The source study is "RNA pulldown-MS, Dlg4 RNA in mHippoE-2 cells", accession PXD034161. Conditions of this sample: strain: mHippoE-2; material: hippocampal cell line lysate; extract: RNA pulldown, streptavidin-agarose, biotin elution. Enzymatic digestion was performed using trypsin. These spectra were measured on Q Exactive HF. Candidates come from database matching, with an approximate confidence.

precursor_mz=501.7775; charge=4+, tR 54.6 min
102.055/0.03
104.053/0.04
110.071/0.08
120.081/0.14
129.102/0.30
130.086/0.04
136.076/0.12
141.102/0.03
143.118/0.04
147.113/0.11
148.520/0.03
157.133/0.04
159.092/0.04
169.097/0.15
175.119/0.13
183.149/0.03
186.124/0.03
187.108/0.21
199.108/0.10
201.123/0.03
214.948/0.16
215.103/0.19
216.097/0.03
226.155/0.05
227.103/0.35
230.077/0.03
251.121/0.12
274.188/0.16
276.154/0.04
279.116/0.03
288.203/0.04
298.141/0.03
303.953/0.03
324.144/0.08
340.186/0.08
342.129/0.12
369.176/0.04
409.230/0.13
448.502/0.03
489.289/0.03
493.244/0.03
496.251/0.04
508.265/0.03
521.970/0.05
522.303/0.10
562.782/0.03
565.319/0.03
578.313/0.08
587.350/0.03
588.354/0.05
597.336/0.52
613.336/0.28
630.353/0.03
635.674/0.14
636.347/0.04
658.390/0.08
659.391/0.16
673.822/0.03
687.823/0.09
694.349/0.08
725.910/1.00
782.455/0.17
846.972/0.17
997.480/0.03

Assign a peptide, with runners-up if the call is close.
VDPELPKPLRNDQEVVR [99%]

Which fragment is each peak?
102.055 imm. E, 175.119 y1+, 187.108 a2+, 199.108 int(PE-CO), 215.103 b2+, 226.155 int(PK), 227.103 int(PE), 230.077 int(ND), 274.188 y2+, 340.186 int(PEL), 342.129 int(DPE), 409.230 y10+++, 508.265 y8++, 521.970 y13+++, 597.336 y15+++, 613.336 y10++, 630.353 y5+, 635.674 y16+++, 725.910 y12++, 782.455 y13++, 846.972 y14++